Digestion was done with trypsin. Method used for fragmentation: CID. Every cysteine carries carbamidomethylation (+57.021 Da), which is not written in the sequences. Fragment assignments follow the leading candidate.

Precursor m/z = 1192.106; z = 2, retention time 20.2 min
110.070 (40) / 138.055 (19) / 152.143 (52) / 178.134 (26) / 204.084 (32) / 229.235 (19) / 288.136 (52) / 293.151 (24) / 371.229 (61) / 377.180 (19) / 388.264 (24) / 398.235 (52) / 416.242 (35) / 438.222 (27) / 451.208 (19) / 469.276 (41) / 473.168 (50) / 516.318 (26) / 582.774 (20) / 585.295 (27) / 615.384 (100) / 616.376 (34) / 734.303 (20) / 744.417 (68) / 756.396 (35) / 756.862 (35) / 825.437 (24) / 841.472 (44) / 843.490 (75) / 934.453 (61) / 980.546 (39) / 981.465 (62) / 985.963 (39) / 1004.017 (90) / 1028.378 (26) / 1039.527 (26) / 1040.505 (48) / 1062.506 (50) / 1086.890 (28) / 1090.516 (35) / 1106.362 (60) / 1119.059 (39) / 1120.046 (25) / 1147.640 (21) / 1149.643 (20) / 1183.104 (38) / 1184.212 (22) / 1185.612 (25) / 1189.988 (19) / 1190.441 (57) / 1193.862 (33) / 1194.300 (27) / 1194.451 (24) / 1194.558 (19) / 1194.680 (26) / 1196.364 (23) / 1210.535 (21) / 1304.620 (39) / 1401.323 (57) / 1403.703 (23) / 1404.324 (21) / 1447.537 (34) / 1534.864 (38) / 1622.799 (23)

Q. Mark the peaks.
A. y4 at 516.318; y5 +V at 615.384; y6 +E at 744.417; y7 +V at 843.490; y8 +H at 980.546; y13 at 1534.864; y14(2+) +D at 825.437; y17(2+) +PME at 1004.017; y18(2+) +A at 1039.527; b4 at 377.180; b7 +PME at 734.303; b10 +DKL at 1090.516; b17(2+) at 934.453; b19(2+) +QQ at 1062.506; b20(2+) +L at 1119.059; y3-NH3 at 371.229; b3-H2O at 288.136; parent-H2O(2+) at 1183.104; internal-VQQL at 469.276; internal-PMED at 473.168; Imm-H at 110.070

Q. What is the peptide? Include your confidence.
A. ASFAPMEDKLNQAHVEVQQLK (99%)

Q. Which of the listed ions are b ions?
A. b4, b7, b10, b17, b19 and b20.

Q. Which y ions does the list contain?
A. y4, y5, y6, y7, y8, y13, y14, y17 and y18.

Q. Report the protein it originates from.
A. Outer dense fiber protein 2 (ODF2, A0A3Q2H439), residues 596 to 616.

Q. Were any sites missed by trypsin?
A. 1, after K9.